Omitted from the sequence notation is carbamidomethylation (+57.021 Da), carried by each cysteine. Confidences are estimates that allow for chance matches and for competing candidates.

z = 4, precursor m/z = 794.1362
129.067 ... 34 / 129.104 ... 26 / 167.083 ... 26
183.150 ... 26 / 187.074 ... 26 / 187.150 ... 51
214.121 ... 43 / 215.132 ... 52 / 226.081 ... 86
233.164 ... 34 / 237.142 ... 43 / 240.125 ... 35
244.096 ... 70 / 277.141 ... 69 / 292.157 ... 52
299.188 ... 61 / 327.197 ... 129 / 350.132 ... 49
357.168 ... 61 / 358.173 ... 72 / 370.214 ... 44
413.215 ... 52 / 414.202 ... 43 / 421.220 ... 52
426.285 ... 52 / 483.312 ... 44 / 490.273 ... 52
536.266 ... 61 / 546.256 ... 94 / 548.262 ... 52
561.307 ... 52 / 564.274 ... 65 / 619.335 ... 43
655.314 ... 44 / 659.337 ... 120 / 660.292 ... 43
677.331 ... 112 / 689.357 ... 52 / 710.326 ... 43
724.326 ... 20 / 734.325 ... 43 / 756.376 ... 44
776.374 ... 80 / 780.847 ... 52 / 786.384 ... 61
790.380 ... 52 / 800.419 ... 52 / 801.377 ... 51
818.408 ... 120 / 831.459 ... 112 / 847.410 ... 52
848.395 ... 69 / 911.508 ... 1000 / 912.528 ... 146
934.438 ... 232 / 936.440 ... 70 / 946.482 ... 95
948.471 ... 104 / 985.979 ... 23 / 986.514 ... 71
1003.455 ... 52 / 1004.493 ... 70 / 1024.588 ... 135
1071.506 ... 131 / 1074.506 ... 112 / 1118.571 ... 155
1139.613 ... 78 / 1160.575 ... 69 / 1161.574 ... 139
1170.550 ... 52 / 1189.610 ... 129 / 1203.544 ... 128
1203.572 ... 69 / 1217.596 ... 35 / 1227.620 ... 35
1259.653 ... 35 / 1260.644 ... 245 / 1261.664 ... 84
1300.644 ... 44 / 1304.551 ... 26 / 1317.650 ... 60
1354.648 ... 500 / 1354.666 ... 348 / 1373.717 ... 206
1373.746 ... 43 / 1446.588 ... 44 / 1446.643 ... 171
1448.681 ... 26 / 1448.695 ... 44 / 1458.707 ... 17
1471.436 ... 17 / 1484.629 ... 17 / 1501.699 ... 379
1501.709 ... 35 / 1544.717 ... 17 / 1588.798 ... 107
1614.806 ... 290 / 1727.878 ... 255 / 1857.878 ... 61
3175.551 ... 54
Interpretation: KGGFLGEEQGAENELLFPSVHSAVEAACAR, probability 99%
Modified residues: only the fixed ones
Chemical formula: C137H213N39O46S
Calculated mass: 3172.5248 Da
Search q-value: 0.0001
Measured neutral mass: 3172.516 Da
Interpreted peaks:
int(PSVH) 421.22
y10++ 536.27
y5 548.26
y6-NH3 660.29
b7 689.36
y7 776.37
b8-H2O 800.42
b8-NH3 801.38
b8 818.41
y8 847.41
y9 934.44
b9 946.48
y18++ 985.98
b10 1003.46
y10 1071.51
b11 1074.51
y11 1170.55
b12 1203.57
b13 1317.65
y13 1354.65
b14 1446.64
y14 1501.71
y15 1614.81
y16 1727.88

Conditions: Digestion enzyme: trypsin.